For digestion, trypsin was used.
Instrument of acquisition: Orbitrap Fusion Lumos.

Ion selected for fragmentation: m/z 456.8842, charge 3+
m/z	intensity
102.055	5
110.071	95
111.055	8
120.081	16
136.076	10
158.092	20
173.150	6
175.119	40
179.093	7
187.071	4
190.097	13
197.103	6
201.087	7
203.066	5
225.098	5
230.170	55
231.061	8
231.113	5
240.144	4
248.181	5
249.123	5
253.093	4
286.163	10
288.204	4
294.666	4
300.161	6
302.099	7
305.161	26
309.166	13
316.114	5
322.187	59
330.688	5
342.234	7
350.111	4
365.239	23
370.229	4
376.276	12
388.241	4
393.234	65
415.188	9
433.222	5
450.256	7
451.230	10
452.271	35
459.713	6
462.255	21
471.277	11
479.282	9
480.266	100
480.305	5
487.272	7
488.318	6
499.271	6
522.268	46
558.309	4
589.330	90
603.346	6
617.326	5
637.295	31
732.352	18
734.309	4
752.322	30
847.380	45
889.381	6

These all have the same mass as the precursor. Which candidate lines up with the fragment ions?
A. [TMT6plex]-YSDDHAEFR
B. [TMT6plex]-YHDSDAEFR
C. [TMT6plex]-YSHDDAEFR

The answer is [TMT6plex]-YSHDDAEFR, option C. Matched fragment ions of the b and y series: 9 for A, 9 for B and 14 for C.

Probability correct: 99%
Assignments:
102.055	immonium E
110.071	immonium H
120.081	immonium F
136.076	immonium Y
158.092	y1-NH3+
175.119	y1+
187.071	DA internal
197.103	SH-CO internal
201.087	AE internal
203.066	DD-CO internal
225.098	SH internal
230.170	tag ion
231.061	DD internal
253.093	HD internal
300.161	b3-H2O++
302.099	DDA internal
305.161	y2-NH3+
309.166	b3++
316.114	DAE internal
322.187	y2+
365.239	a1+
393.234	b1+
415.188	b5-H2O++
433.222	y3-H2O+
451.230	y3+
452.271	a2+
459.713	b6++
462.255	b2-H2O+
480.266	b2+
522.268	y4+
589.330	a3+
617.326	b3+
637.295	y5+
732.352	b4+
734.309	y6-H2O+
752.322	y6+
847.380	b5+
889.381	y7+